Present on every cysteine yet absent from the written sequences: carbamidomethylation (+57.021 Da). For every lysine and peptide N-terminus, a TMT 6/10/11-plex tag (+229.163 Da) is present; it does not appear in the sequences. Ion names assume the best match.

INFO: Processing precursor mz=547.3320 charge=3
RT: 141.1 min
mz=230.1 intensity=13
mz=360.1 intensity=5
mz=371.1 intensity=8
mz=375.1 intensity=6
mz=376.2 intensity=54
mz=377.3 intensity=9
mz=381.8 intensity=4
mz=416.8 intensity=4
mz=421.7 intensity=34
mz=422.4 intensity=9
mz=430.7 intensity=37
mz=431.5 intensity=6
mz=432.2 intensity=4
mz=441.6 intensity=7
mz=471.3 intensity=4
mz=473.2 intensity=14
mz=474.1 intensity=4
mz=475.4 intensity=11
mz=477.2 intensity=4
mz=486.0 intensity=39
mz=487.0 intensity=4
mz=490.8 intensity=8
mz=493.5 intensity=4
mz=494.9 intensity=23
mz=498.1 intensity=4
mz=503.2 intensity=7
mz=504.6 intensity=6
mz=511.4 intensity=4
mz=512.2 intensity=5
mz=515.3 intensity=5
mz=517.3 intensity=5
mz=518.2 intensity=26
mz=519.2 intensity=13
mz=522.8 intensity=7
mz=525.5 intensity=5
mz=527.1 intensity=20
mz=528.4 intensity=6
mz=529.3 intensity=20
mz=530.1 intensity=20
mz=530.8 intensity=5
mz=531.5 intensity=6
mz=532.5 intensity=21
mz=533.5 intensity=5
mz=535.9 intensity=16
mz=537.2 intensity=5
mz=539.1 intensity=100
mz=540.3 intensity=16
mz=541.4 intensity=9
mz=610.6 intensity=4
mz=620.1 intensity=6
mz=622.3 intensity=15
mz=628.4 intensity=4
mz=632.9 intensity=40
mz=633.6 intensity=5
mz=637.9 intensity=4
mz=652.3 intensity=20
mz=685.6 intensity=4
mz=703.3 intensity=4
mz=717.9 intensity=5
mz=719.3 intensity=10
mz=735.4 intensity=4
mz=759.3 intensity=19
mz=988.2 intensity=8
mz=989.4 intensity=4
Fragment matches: [(376.2, "y1 +K"), (539.1, "y2 +Y"), (652.3, "y3 +L"), (527.1, "b3 +AIL"), (628.4, "b4 +T"), (759.3, "b5 +M"), (430.7, "b6^2 +T"), (494.9, "b7^2 +Q"), (632.9, "b9^2 +LY"), (371.1, "b5-18^2"), (421.7, "b6-18^2"), (486.0, "b7-18^2"), (377.3, "y1+i"), (540.3, "y2+i")]
Interpretation: AILTMTQLYK (99%)
Formula: C70[13C]8H132N14[15N]2O19S | Monoisotopic mass: 1638.9784 Da | Mass error: -2.6 ppm | Intensity explained: 53% | Cleavages seen: 7 of 9 | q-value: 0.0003 | Neutral mass: 1638.974 Da | Residues the ladder does not order: A1-L3

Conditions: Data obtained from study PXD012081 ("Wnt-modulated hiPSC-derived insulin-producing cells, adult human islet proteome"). Sample origin: Homo sapiens. Sample conditions: run type: fraction series; material: hiPSC-derived pancreatic endocrine cells and adult pancreatic islets (mixed in TMT pool); extract: basic pH reversed-phase peptide fraction. enzyme=trypsin. Acquisition: CID on Orbitrap Fusion. MS2 resolution: low (0.5 m/z tolerance).